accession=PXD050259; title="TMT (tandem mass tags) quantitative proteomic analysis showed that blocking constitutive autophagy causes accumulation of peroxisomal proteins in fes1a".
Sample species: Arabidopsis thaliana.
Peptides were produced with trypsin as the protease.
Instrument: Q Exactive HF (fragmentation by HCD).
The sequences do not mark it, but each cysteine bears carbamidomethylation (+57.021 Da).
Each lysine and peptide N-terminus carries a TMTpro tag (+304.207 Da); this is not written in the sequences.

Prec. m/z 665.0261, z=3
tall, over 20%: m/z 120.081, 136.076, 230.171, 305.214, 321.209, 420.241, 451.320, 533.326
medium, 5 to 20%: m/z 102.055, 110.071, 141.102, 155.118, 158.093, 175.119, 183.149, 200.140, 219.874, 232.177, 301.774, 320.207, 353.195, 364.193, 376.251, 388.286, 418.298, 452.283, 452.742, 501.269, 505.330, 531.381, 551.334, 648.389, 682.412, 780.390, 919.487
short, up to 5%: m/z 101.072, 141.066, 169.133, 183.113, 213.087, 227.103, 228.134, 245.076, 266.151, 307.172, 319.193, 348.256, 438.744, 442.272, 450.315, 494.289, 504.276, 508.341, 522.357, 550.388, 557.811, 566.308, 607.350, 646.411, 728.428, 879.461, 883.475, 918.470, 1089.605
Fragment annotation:
mz,ion
175.119,y1+
504.276,y4+
780.390,y6+
879.461,y7+
1089.605,y9+
353.195,b3++
452.742,b5++
501.269,b6++
557.811,b7++
607.350,b8++
158.093,y1-NH3+
101.072,Q immonium
102.055,E immonium
120.081,F immonium
305.214,whole tag
Peptide: REDAQPLVFEVTER 0.90
Molecular formula: C81[13C]7H142N22[15N]2O28 | Calculated mass: 1992.0601 Da | Precursor mass error: -1.8 ppm | Backbone bonds with an ion: 7 of 13 | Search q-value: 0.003 | Neutral mass: 1992.056 Da | Residues the ladder does not order: R1-D3, A4-Q5, F9-E10, V11-E13